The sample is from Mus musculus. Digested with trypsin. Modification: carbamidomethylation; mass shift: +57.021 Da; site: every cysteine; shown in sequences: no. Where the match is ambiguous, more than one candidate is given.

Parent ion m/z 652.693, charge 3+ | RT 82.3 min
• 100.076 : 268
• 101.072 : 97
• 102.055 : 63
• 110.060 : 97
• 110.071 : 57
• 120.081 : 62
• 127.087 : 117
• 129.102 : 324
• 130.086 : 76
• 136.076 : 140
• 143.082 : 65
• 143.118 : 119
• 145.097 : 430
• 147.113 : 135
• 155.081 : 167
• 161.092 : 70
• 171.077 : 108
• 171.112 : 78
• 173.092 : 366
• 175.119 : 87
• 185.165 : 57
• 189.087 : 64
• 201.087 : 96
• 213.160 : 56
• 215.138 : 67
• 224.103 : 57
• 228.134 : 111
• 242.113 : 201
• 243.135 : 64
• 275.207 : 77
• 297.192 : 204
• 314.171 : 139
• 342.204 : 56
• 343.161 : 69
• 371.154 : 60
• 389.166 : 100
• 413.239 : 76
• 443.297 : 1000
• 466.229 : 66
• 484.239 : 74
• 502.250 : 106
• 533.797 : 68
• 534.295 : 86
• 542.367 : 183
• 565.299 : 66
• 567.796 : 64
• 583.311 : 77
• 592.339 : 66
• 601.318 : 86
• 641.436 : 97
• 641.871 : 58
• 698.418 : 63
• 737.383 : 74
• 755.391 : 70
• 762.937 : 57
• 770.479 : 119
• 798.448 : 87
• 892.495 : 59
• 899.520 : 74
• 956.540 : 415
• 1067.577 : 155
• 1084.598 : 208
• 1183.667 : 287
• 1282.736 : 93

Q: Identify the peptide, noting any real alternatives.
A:
1. ATSTAELVVQGEEVVPAKK (confidence 99%)

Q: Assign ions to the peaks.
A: 443.297 -> y4, 145.097 -> a2, 956.540 -> y9, 173.092 -> b2, 129.102 -> y1-18, 1183.667 -> y11, 1084.598 -> y10, 297.192 -> int. PAK, 242.113 -> b3-18, 542.367 -> y5, 155.081 -> b2-18, 1067.577 -> y10-17, 314.171 -> int. AEL, 147.113 -> y1, 770.479 -> y7, 228.134 -> int. VQ, 171.077 -> int. TS-18, 389.166 -> int. STAE, 641.436 -> y6, 101.072 -> Q immonium, 201.087 -> int. AE, 1282.736 -> y12, 798.448 -> y15(2+), 534.295 -> y10-17(2+), 275.207 -> y2, 130.086 -> y1-17, 413.239 -> int. AELV, 899.520 -> y8, 755.391 -> b8-18, 161.092 -> int. TS-28, 343.161 -> b4-18, 533.797 -> y10-18(2+), 215.138 -> int. EL-28, 592.339 -> y11(2+), 189.087 -> int. TS, 243.135 -> int. EL, 698.418 -> y13(2+), 102.055 -> E immonium, 892.495 -> y17(2+), 641.871 -> y12(2+), 185.165 -> int. LV-28, 762.937 -> y14(2+), 213.160 -> int. LV, 342.204 -> int. ELV

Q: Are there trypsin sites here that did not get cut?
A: Yes; the enzyme missed 1, after K18.